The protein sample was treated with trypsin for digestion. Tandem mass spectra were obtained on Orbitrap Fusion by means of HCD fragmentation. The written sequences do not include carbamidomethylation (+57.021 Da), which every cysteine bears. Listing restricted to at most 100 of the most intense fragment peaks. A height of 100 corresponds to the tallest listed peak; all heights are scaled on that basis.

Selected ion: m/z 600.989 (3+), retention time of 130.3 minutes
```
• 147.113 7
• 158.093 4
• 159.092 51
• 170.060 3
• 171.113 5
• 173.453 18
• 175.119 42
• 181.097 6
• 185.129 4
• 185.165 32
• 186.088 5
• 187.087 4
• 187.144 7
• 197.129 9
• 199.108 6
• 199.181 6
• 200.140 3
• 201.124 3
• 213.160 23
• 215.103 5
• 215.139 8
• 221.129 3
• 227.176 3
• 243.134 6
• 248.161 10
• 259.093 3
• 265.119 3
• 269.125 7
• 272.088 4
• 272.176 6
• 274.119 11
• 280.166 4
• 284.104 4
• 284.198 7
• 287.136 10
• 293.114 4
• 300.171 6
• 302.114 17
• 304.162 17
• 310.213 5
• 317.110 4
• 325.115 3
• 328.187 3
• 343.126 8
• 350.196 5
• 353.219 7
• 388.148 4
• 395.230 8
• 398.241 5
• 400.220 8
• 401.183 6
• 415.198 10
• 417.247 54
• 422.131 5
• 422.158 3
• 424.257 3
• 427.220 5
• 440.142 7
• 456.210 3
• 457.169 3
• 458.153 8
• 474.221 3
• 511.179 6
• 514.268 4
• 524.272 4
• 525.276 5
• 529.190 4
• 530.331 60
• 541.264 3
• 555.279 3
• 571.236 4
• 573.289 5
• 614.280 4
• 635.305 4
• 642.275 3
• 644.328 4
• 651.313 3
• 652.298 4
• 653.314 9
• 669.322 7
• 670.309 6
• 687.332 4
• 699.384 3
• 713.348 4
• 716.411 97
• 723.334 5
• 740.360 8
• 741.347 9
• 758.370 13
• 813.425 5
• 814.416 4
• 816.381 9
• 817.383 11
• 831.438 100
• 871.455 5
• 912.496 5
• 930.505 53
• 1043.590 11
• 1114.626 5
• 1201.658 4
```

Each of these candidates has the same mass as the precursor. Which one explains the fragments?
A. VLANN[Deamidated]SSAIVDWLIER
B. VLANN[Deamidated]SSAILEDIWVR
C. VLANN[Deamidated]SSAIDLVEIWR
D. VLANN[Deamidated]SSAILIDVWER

Choose A, VLANN[Deamidated]SSAIVDWLIER. Matches among the b and y ions: 16 for A, 11 for B, 11 for C and 12 for D.

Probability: 85%
Lower-ranked matches: VLAN[Deamidated]NSSAIVDWLIER, probability 10%
Marked peaks, assuming the first: 175.119 = y1, 304.162 = y2, 417.247 = y3, 530.331 = y4, 716.411 = y5, 831.438 = y6, 930.505 = y7, 1043.590 = y8, 1114.626 = y9, 1201.658 = y10, 213.160 = b2, 284.198 = b3, 398.241 = b4, 687.332 = b7, 758.370 = b8, 871.455 = b9, 158.093 = y1-NH3, 287.136 = y2-NH3, 400.220 = y3-NH3, 699.384 = y5-NH3, 350.196 = y5-NH3++, 813.425 = y6-H2O, 814.416 = y6-NH3, 912.496 = y7-H2O, 669.322 = b7-H2O, 670.309 = b7-NH3, 740.360 = b8-H2O, 741.347 = b8-NH3, 185.165 = a2, 185.129 = int(LA), 186.088 = int(AN), 199.181 = int(LI-CO), 215.103 = int(VD), 215.139 = int(IE-CO), 227.176 = int(LI), 243.134 = int(IE), 272.176 = int(WL-CO), 274.119 = int(DW-CO), 300.171 = int(WL), 302.114 = int(DW), 317.110 = int(NN[Deamidated]S), 328.187 = int(IVD), 388.148 = int(ANN[Deamidated]S), 401.183 = int(VDW), 415.198 = int(DWL), 514.268 = int(IVDW), 159.092 = immonium W